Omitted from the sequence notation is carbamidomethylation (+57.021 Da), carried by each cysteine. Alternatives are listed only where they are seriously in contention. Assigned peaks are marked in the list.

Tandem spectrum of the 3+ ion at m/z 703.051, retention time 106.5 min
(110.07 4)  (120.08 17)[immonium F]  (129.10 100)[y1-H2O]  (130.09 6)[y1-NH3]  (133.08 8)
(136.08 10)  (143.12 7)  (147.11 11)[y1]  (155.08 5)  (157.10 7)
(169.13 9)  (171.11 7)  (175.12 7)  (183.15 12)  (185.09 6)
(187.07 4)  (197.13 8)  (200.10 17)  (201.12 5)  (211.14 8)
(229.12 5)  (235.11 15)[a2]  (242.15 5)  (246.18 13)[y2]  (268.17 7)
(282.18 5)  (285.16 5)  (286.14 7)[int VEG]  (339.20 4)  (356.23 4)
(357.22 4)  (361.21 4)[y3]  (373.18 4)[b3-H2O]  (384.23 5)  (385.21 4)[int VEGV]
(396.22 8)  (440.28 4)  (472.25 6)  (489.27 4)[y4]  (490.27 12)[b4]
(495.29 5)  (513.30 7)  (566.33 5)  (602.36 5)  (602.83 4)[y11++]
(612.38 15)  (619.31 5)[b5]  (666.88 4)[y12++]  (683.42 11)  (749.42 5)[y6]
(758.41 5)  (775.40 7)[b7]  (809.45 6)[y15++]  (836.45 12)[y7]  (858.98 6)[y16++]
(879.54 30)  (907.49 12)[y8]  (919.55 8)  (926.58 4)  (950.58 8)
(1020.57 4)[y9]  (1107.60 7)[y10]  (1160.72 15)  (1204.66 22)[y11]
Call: DFKVEGVKPSLASFLQDVK (confidence 99%)
PTMs: none; Intensity explained: 49%; Source protein: Uncharacterized protein (GEV33_006484, A0A8J6LE66); Protein positions: 113-131; Organism: Tenebrio molitor; Order taken from the database: D1-K3, G6-V7, F14-L15

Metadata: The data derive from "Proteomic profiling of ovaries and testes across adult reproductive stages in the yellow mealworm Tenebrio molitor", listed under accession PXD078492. The specimen is from Tenebrio molitor. Conditions of this sample: material: ovary; time: 1 days post-eclosion. Proteolysis: trypsin. MS instrument: Q Exactive HF | fragmentation: HCD.